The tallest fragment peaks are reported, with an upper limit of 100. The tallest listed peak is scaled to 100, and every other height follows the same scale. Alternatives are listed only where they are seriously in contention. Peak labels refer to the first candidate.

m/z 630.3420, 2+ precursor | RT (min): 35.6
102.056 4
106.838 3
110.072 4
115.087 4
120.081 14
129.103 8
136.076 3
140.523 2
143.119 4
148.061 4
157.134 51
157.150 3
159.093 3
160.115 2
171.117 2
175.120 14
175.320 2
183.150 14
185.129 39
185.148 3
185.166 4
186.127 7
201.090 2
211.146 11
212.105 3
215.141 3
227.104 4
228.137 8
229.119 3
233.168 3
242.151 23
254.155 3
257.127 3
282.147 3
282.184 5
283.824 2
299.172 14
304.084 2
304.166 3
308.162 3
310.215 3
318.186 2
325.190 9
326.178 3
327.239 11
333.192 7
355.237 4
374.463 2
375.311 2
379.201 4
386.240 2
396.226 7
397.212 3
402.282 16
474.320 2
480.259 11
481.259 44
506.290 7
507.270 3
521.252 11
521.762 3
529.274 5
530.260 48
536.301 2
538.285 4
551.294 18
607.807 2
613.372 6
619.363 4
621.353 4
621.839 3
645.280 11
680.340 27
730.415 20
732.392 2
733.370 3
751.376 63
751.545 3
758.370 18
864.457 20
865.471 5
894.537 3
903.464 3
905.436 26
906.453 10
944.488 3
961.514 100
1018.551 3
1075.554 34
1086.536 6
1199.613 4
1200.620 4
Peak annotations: 175.120 is y1 | 333.192 is y3 | 480.259 is y4 | 551.294 is y5 | 680.340 is y6 | 751.376 is y7 | 864.457 is y8 | 961.514 is y9 | 481.259 is y9^2+ | 1075.554 is y10 | 538.285 is y10^2+ | 185.129 is b2 | 299.172 is b3 | 396.226 is b4 | 733.370 is y7-H2O | 944.488 is y9-NH3 | 529.274 is y10-H2O^2+ | 282.147 is b3-NH3 | 379.201 is b4-NH3 | 157.134 is a2 | 183.150 is internal-PL-CO | 201.090 is internal-AE | 211.146 is internal-PL | 212.105 is internal-NP | 228.137 is internal-LN | 282.184 is internal-PLA | 325.190 is internal-LNP | 102.056 is E immonium | 120.081 is F immonium
Hits:
1) ALNPLAEAFGTR | 99%
Formula: C56H90N16O17
Explained intensity: 59%
Bond coverage: 9 of 11
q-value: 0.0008
Neutral mass: 1258.669 Da
Specificity: one end was not made by the enzyme
Order not shown by the fragments: A1-L2, G10-T11

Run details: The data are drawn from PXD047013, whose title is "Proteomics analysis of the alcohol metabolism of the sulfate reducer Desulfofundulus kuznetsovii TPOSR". Source organism: Desulfofundulus sp. TPOSR. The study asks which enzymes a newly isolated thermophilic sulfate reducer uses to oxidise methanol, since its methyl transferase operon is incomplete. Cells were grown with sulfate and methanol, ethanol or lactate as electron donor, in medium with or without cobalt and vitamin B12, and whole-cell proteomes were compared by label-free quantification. Sample details: strain: TPOSR (DSM 110707); genome: GCF_011393055.1; material: cells; treatment: lactate (20 mM) as electron donor; time: mid-exponential phase. Cleavage enzyme: trypsin. Fragmentation was carried out by HCD, with Orbitrap Exploris 480 as the instrument.